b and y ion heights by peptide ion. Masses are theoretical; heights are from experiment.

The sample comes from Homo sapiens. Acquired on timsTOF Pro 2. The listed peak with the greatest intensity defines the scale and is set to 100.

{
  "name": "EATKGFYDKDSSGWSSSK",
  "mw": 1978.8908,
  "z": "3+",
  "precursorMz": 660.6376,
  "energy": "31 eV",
  "mz_array": [321.1768,408.2089,534.7515,578.2695,594.2882,621.7855,634.3195,651.3097,673.7966,738.3417,775.8416,825.3737,940.4006,1068.4956],
  "intensity_array": [41,100,86,55,70,37,49,17,94,35,37,38,34,69],
  "label": ["y3","y4","y10 2+","b10 2+","y5","b11 2+","b6","y6","y12 2+","y7","y14 2+","y8","y9","y10"]
}

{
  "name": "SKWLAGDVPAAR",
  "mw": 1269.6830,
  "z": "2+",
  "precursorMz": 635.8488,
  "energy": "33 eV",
  "mz_array": [402.2136,414.2459,513.3143,515.2977,685.3628,756.3999,758.3832,1055.5632],
  "intensity_array": [29,27,100,80,26,12,12,46],
  "label": ["b3","y4","y5","b4","y7","y8","b7","y10"]
}

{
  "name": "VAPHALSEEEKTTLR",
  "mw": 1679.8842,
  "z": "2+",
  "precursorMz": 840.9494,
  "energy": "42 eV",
  "mz_array": [405.2245,476.2616,490.2984,589.3456,618.3933,747.4359,805.4203,876.4785,1005.5211,1092.5531,1191.6005,1205.6372,1276.6743,1393.6958,1413.7333],
  "intensity_array": [78,64,19,39,71,81,80,85,100,73,81,58,56,37,73],
  "label": ["b4","b5","y4","b6","y5","y6","b8","y7","y8","y9","b11","y10","y11","b13","y12"]
}

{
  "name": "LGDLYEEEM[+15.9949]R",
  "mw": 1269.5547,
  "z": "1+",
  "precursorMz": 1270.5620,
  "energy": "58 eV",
  "mz_array": [322.1544,399.2238,580.2396,691.3297,820.3723,985.4295,1100.4564],
  "intensity_array": [74,100,34,15,47,16,34],
  "label": ["y2","b4","y4","b6","b7","y7","y8"]
}

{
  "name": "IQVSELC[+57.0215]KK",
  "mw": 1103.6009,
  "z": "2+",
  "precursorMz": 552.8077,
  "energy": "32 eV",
  "mz_array": [147.1128,242.1499,275.2078,435.2384,548.3225,557.2930,677.3651,764.3971,863.4655,991.5241],
  "intensity_array": [51,55,100,18,50,34,31,56,47,45],
  "label": ["y1","b2","y2","y3","y4","b5","y5","y6","y7","y8"]
}

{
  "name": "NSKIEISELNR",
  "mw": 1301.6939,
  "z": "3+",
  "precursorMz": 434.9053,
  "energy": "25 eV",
  "mz_array": [289.1619,309.6639,330.1772,366.2060,402.2459,443.2613,487.2693,531.2885,551.3168,572.3038,594.8328,618.3206,685.3879,731.4046,860.4472,901.4625,973.5313],
  "intensity_array": [21,27,18,30,67,30,34,46,25,100,19,42,6,31,33,5,5],
  "label": ["y2","y5 2+","b3","y6 2+","y3","b4","y8 2+","y4","y9 2+","b5","y10 2+","y5","b6","y6","y7","b8","y8"]
}

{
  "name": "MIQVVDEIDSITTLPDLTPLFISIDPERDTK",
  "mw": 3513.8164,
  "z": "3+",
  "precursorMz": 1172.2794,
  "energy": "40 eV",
  "mz_array": [373.1904,373.1956,472.2588,530.7671,571.3272,660.8433,686.3542,745.3839,765.9117,815.3968,860.4108,928.4808,979.0175,1035.5596,1043.5078,1086.0834,1130.5398,1136.6072,1173.6110,1193.1492,1236.6653,1243.6239,1294.1787,1344.6715,1350.7207,1415.2421,1445.7192,1472.7555,1522.2897,1571.8240,1635.8533],
  "intensity_array": [93,57,100,57,39,12,72,28,48,46,69,51,98,92,49,69,14,63,69,14,12,81,78,18,45,13,14,13,14,60,13],
  "label": ["b3","y6 2+","b4","y9 2+","b5","y11 2+","b6","y6","y13 2+","b7","y7","b8","y17 2+","y18 2+","b9","y19 2+","b10","y20 2+","y10","y21 2+","y22 2+","b11","y23 2+","b12","y24 2+","y25 2+","b13","y26 2+","y27 2+","y28 2+","y29 2+"]
}

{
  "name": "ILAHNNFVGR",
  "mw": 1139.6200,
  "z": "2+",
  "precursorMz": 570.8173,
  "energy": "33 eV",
  "mz_array": [227.1754,232.1404,331.2088,435.2714,478.2773,549.3143,592.3202,663.3573,706.3631,810.4257,843.4220,914.4591,1027.5432],
  "intensity_array": [23,14,36,13,9,19,25,23,100,10,42,24,20],
  "label": ["b2","y2","y3","b4","y4","b5","y5","b6","y6","b7","y7","y8","y9"]
}

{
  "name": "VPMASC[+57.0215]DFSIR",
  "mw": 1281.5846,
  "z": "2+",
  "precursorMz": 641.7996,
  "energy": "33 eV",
  "mz_array": [328.1689,375.2350,399.2061,522.3035,637.3304,797.3610,884.3931,955.4302,1086.4707,1183.5234],
  "intensity_array": [17,17,100,77,7,56,38,56,54,38],
  "label": ["b3","y3","b4","y4","y5","y6","y7","y8","y9","y10"]
}